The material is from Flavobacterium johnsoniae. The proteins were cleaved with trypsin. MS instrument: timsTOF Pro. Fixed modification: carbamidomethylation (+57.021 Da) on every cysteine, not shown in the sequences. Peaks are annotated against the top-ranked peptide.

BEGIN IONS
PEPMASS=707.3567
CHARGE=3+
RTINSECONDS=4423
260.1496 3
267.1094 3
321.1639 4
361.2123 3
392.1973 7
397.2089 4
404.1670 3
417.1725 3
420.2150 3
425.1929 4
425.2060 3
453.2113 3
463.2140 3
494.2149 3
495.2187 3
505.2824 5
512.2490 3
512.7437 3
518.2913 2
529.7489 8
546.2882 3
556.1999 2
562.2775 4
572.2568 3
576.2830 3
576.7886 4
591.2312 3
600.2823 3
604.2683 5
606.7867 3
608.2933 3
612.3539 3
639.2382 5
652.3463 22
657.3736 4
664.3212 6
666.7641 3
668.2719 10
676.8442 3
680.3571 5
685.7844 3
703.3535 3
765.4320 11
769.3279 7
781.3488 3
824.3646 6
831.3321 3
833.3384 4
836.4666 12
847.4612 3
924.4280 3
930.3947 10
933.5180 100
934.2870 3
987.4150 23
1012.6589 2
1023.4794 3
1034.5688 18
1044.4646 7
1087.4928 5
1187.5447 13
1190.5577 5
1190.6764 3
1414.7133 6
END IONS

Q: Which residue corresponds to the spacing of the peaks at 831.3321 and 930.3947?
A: Delta = 99.0626; match: valine (V) (residue mass 99.0684).

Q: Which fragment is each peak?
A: y8 933.5180 | b9 987.4150 | y5 652.3463 | y9 1034.5688 | b11 1187.5447 | y7 836.4666 | y6 765.4320 | b6 668.2719 | b8 930.3947 | y3 392.1973 | y4 505.2824 | b6-CH4SO 604.2683 | b7 831.3321 | b9++ 494.2149 | y11 1190.6764

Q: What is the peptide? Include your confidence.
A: YKGDGM(ox)YVGVTPALFINMK (prob. 99%)

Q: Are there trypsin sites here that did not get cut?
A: 1 missed: after K2.

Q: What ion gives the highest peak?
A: The identity of the m/z 933.5180 peak is y8: the last 8 residues (PALFINMK), charge 1+.

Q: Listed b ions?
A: b6, b7, b8, b9 and b11.